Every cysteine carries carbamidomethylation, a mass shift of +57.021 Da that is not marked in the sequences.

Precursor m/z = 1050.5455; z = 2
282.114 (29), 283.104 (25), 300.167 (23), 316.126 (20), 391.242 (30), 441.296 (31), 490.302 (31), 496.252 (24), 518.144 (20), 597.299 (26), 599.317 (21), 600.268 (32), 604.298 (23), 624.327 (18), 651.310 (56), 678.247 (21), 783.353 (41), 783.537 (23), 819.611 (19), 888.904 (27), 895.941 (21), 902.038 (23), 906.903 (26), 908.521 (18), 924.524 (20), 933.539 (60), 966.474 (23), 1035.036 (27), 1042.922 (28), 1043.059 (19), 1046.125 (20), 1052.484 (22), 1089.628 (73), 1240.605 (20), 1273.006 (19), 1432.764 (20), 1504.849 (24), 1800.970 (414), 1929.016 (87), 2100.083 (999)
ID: NGQPVTADDLGVTGALTVLMK, probability 99%
PTMs: none
Calculated monoisotopic mass: 2099.0933 Da
Explained intensity: 76%
Cleavages seen: 10 of 20
Measured neutral mass: 2099.076 Da
Residues whose order the peaks leave open: N1-G2, P4-V5, D9-L10, G11-V12, T13-T17, L19-K21
What each peak is:
282.114 29 b3-H2O+
283.104 25 b3-NH3+
300.167 23 n/a
316.126 20 n/a
391.242 30 y3+
441.296 31 n/a
490.302 31 y4+
496.252 24 b5+
518.144 20 n/a
597.299 26 b6+
599.317 21 n/a
600.268 32 n/a
604.298 23 n/a
624.327 18 n/a
651.310 56 b7-NH3+
678.247 21 n/a
783.353 41 b8+
783.537 23 n/a
819.611 19 n/a
888.904 27 n/a
895.941 21 n/a
902.038 23 n/a
906.903 26 n/a
908.521 18 n/a
924.524 20 n/a
933.539 60 y9+
966.474 23 n/a
1035.036 27 n/a
1042.922 28 n/a
1043.059 19 n/a
1046.125 20 n/a
1052.484 22 n/a
1089.628 73 y11+
1240.605 20 n/a
1273.006 19 n/a
1432.764 20 y14+
1504.849 24 n/a
1800.970 414 y18+
1929.016 87 y19+
2100.083 999 parent+

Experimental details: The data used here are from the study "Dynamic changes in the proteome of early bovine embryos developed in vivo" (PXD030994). This sample is of Bos taurus origin. Sample details: strain: Holstein (donor dams); material: pooled embryos; setting: developed in vivo; time: blastocyst. For digestion, trypsin was used. The instrument used was timsTOF Pro.